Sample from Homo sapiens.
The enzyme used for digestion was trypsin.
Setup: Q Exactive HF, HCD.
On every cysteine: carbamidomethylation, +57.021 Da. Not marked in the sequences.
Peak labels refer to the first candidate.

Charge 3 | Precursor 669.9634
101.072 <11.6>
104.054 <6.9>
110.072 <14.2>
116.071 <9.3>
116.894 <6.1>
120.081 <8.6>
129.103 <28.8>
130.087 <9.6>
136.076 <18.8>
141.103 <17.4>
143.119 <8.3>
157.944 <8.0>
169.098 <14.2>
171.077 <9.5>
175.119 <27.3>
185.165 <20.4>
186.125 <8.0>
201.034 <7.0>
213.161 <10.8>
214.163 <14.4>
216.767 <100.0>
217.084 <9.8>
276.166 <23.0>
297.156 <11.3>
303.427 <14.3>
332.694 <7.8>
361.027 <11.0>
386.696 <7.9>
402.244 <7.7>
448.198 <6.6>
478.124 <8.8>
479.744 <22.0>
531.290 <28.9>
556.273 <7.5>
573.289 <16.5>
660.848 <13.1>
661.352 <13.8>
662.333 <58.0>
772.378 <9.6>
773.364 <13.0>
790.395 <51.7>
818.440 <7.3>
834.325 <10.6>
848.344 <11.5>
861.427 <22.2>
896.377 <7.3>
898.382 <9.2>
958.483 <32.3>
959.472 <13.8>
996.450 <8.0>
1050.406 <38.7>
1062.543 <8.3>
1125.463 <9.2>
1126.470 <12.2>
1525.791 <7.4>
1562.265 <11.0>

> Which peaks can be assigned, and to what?
175.119: y1, 402.244: y3, 531.290: y4, 662.333: y5, 790.395: y6, 861.427: y7, 958.483: y8, 479.744: y8^2, 217.084: b2, 573.289: b5, 848.344: b7, 1050.406: b9, 772.378: y6-18, 773.364: y6-17, 386.696: y6-18^2, 297.156: internal PAQ, 478.124: internal CDSD, 101.072: Q immonium, 104.054: M immonium

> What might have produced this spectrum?
* TDDKICDSDPAQMENIR (99%)